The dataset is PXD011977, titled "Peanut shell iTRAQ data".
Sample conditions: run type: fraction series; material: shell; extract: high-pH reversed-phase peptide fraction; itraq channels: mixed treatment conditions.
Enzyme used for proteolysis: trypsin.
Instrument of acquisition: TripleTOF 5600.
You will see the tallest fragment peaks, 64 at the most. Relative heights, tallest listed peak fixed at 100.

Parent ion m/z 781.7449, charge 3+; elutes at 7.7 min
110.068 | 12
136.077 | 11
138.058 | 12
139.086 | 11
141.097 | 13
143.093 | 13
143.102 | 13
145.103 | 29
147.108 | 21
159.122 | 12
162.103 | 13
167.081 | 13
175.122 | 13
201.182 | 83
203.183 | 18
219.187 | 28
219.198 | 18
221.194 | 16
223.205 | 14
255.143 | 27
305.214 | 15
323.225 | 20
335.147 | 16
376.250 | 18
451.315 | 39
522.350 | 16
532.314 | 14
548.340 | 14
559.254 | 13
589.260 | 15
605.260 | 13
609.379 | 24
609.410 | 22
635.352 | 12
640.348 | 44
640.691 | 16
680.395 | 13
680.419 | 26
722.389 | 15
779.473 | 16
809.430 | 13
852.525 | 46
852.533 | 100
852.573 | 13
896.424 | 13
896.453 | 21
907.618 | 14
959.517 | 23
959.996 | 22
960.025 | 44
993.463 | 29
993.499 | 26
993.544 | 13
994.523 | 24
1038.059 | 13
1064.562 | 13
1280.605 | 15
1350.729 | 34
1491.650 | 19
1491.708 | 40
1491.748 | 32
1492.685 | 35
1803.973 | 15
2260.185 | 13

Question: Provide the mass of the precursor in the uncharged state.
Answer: The neutral mass is 2342.213 Da, from (m/z − 1.00728) × 3.

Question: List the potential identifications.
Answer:
1) [+304.2054]-K[+304.2054]DPNSEAPSSSTYVPR (confidence 0.99)

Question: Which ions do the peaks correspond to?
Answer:
852.533  b2
640.348  b6++
1491.708  y14
1350.729  b7
255.143  y2-NH3
993.499  y9
896.453  y8
1280.605  y12
722.389  y6
305.214  whole tag
532.314  b4++
175.122  y1
809.430  y7
635.352  y5
136.077  Imm-Y